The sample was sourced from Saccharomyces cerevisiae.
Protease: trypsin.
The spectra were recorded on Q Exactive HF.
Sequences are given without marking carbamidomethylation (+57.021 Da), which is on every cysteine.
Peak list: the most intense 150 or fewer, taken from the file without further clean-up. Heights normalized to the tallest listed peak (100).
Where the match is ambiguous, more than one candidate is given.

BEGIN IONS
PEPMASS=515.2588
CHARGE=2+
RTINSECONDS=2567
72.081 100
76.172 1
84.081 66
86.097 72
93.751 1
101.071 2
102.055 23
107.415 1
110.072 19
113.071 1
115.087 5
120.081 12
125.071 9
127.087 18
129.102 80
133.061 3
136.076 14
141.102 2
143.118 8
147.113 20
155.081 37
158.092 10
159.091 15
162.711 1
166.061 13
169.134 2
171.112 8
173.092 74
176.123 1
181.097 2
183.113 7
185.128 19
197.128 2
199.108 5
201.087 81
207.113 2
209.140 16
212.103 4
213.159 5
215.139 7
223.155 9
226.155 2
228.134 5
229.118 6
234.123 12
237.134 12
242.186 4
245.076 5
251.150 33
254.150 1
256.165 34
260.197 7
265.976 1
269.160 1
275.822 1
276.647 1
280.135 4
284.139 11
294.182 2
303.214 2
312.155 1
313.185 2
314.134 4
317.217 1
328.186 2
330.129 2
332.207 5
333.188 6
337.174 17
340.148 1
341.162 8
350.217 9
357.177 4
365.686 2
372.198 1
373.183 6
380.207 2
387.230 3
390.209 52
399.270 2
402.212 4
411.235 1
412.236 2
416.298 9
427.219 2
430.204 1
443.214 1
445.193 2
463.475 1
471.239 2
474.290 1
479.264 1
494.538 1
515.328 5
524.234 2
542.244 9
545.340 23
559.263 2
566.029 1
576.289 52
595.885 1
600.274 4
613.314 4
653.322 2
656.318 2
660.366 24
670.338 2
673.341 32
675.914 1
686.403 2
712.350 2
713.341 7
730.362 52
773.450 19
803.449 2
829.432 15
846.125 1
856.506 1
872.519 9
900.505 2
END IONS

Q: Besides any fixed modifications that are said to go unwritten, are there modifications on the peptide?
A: No modification to report.

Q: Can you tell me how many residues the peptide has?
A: The peptide has 10 residues.

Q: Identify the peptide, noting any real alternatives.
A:
  AEVGPWGSAR, very strong

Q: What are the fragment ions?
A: 72.08 immonium V | 201.09 b2 | 173.09 a2 | 576.29 y5 | 730.36 y7 | 390.21 y4 | 155.08 internal GP | 673.34 y6 | 102.06 immonium E | 127.09 internal GP-CO | 337.17 y6^2 | 159.09 immonium W | 829.43 y8 | 284.14 internal PW | 158.09 y1-NH3 | 341.16 internal GPW | 713.34 y7-NH3 | 333.19 y3 | 229.12 internal EV | 373.18 y4-NH3 | 357.18 b4 | 280.14 y5-NH3^2 | 559.26 y5-NH3 | 712.35 y7-H2O | 656.32 y6-NH3 | 365.69 y7^2 | 372.20 y4-H2O | 254.15 internal VGP

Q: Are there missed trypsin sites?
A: No missed cleavages.

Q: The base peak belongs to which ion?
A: m/z 72.081 is assigned as immonium V, that is, the immonium ion of valine.

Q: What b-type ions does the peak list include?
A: b2 and b4.

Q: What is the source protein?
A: Fatty acid synthase subunit alpha (FAS2, P19097), residues 1025 to 1034.